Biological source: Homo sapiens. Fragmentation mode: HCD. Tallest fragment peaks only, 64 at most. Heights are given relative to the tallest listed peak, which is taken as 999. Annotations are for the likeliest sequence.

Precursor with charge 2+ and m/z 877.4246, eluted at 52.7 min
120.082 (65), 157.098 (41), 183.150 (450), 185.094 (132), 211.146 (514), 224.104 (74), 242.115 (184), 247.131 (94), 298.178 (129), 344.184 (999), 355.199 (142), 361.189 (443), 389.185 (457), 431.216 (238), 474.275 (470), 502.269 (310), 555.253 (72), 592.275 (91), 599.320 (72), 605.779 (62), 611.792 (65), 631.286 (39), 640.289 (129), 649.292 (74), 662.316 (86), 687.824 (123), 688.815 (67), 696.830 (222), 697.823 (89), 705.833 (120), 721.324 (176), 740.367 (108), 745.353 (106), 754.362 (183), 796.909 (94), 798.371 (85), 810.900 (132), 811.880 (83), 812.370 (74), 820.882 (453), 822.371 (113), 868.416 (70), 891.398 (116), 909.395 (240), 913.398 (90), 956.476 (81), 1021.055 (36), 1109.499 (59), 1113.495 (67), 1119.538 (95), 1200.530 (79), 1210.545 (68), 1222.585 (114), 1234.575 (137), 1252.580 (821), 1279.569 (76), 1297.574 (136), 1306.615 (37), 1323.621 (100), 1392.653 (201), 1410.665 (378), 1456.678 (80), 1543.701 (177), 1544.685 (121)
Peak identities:
- 120.082: imm(F)
- 157.098: int. PS-28
- 183.150: a2
- 185.094: int. PS
- 211.146: b2
- 224.104: int. PSG-18
- 242.115: int. PSG
- 247.131: y2
- 298.178: b3
- 344.184: y3
- 355.199: b4
- 389.185: int. PSGF
- 431.216: y4
- 474.275: a5
- 502.269: b5
- 592.275: int. PIEDH
- 599.320: b6
- 611.792: b11(2+)
- 662.316: b12(2+)
- 696.830: b13-18(2+)
- 705.833: b13(2+)
- 721.324: int. PIEDHE
- 745.353: b14-18(2+)
- 754.362: b14(2+)
- 798.371: y7
- 810.900: b15(2+)
- 811.880: y15-18(2+)
- 820.882: y15(2+)
- 868.416: precursor-18(2+)
- 913.398: y8
- 956.476: b9
- 1222.585: b11
- 1234.575: y11-18
- 1252.580: y11
- 1323.621: b12
- 1392.653: b13-18
- 1410.665: b13
- 1456.678: y13
- 1543.701: y14
Best candidate: IPSGFPIEDHETSPLD
Conf.: near certain, 99%
Elemental formula: C78H116N18O28
Calculated monoisotopic mass: 1752.8206 Da
Error: +8.0 ppm
From protein: C3a anaphylatoxin chemotactic receptor (C3AR1, Q16581)
Location: 269-284
Species: Homo sapiens
Stretches of unproven order: I7-E8, H10-E11